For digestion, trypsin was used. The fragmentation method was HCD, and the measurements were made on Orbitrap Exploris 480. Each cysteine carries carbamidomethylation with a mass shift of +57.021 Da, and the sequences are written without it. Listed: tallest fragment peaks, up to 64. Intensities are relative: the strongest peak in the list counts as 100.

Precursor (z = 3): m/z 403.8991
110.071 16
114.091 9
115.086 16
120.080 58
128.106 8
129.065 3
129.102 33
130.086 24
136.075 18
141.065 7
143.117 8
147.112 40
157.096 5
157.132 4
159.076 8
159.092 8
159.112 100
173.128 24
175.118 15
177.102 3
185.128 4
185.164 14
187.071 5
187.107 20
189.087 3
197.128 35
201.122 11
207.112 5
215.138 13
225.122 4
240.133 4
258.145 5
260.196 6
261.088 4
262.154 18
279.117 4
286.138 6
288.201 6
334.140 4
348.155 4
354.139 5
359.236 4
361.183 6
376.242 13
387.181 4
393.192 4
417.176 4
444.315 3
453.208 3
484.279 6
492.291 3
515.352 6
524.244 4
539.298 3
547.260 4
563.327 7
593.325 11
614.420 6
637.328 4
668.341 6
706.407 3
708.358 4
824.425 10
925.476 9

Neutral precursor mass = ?
1208.675 Da, found by subtracting 1.00728 from the m/z and multiplying the difference by 3.

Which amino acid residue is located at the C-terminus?
Lysine (K)

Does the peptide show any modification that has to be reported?
Modifications to report: none.

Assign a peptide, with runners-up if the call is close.
  ELSEHVALALK: very high

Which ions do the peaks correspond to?
147.112 [y(1)], 129.102 [y(1)-H2O], 130.086 [y(1)-NH3], 110.071 [immonium H], 215.138 [a(2)], 376.242 [y(7)++], 515.352 [y(5)], 484.279 [y(9)++], 614.420 [y(6)], 260.196 [y(2)], 225.122 [b(2)-H2O], 444.315 [y(4)]

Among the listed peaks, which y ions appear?
y1, y2, y4, y5, y6, y7 and y9.

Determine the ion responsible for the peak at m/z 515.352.
Peak m/z 515.352 -> y(5): the last 5 residues (ALALK), charge 1+.

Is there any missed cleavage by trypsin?
None.

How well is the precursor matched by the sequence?
m/z (calc) = 403.8994; error = -0.8 ppm.